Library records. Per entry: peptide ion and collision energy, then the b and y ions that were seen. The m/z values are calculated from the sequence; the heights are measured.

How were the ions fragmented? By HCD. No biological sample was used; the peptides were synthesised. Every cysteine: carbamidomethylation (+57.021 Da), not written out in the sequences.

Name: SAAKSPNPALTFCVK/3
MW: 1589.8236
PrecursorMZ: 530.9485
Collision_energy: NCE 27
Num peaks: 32
147.113 27 y1
159.076 198 b2
230.114 29 b3
246.181 12 y2
271.650 7 b6²⁺
327.668 12 y5²⁺
328.672 152 b7²⁺
358.208 34 b4
377.198 345 b8²⁺
406.212 68 y3
412.717 167 b9²⁺
445.241 62 b5
468.255 361 y8²⁺
469.259 71 b10²⁺
519.783 8 b11²⁺
525.276 55 y9²⁺
542.293 27 b6
553.280 185 y4
573.802 11 y10²⁺
617.318 30 y11²⁺
654.328 549 y5
656.336 999 b7
681.366 23 y12²⁺
716.884 186 y13²⁺
752.403 26 y14²⁺
767.412 965 y6
824.426 118 b9
838.449 139 y7
935.502 213 y8
937.510 21 b10
1146.598 22 y10
1233.630 11 y11

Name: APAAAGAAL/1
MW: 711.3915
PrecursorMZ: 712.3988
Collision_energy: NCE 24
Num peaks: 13
169.097 18 b2
203.139 12 y2
240.134 74 b3
311.171 176 b4
331.198 12 y4
382.208 347 b5
402.235 103 y5
439.230 284 b6
473.272 116 y6
510.267 921 b7
544.309 29 y7
581.304 999 b8
641.362 45 y8

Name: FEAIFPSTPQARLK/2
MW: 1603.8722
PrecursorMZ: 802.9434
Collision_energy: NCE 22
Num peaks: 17
147.113 38 y1
277.118 113 b2
348.155 260 b3
461.239 240 b4
499.293 102 y9²⁺
572.827 268 y10²⁺
608.308 276 b5
629.369 99 y11²⁺
664.888 218 y12²⁺
712.446 101 y6
729.891 78 b13²⁺
792.393 28 b7
813.494 29 y7
893.440 30 b8
900.526 42 y8
997.579 999 y9
1144.647 379 y10

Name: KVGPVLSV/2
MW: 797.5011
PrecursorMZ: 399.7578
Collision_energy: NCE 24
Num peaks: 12
118.086 380 y1
205.118 995 y2
228.171 48 b2
285.192 20 b3
297.702 38 b6²⁺
318.202 66 y3
341.218 77 b7²⁺
382.245 48 b4
481.313 420 b5
571.345 41 y6
594.397 999 b6
681.429 575 b7

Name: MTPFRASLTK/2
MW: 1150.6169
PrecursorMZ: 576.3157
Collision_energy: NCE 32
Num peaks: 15
147.113 353 y1
233.095 229 b2
248.160 164 y2
361.245 19 y3
411.745 11 y7²⁺
460.272 999 y8²⁺
510.795 191 y9²⁺
519.314 16 y5
633.318 18 b5
675.415 16 y6
822.483 46 y7
904.471 110 b8
919.536 737 y8
1005.519 93 b9
1020.584 72 y9

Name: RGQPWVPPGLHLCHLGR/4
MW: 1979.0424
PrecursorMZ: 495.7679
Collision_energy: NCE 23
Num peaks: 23
175.119 4 y1
313.164 195 b5²⁺
342.188 90 b3
362.698 40 b6²⁺
378.203 4 y6²⁺
387.210 14 y10³⁺
411.224 3 b7²⁺
419.561 330 y11³⁺
439.241 14 b4
452.584 4 y12³⁺
503.274 4 y8²⁺
531.785 14 y9²⁺
546.961 5 y14³⁺
580.311 159 y10²⁺
625.320 191 b5
628.838 999 y11²⁺
642.314 11 y5
669.875 4 b12²⁺
678.372 73 y12²⁺
724.389 139 b6
755.398 5 y6
892.457 8 y7
1159.615 5 y10

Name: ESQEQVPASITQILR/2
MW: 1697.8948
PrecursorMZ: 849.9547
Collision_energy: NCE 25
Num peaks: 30
175.119 14 y1
217.082 1 b2
288.203 17 y2
345.140 22 b3
401.287 12 y3
474.183 31 b4
499.803 12 y9²⁺
529.346 10 y4
549.338 4 y10²⁺
602.242 74 b5
630.393 41 y5
677.888 1 y12²⁺
701.310 195 b6
741.917 12 y13²⁺
743.477 17 y6
785.433 1 y14²⁺
798.363 3 b7
830.509 34 y7
869.400 6 b8
901.547 15 y8
956.432 4 b9
998.599 999 y9
1069.516 4 b10
1097.668 115 y10
1170.564 1 b11
1225.726 53 y11
1298.622 3 b12
1354.769 30 y12
1411.706 4 b13
1524.790 3 b14

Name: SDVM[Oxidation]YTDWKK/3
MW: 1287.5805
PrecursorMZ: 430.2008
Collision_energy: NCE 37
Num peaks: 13
147.113 999 y1
203.066 393 b2
231.147 54 y3²⁺
275.208 524 y2
302.135 204 b3
420.716 32 y6²⁺
449.170 65 b4
461.287 452 y3
494.234 35 y7²⁺
576.314 200 y4
677.362 305 y5
840.425 283 y6
987.460 61 y7

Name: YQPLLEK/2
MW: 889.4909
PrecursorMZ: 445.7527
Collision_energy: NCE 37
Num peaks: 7
147.113 637 y1
276.155 700 y2
292.129 326 b2
300.192 73 y5²⁺
389.239 999 y3
502.324 358 y4
599.376 924 y5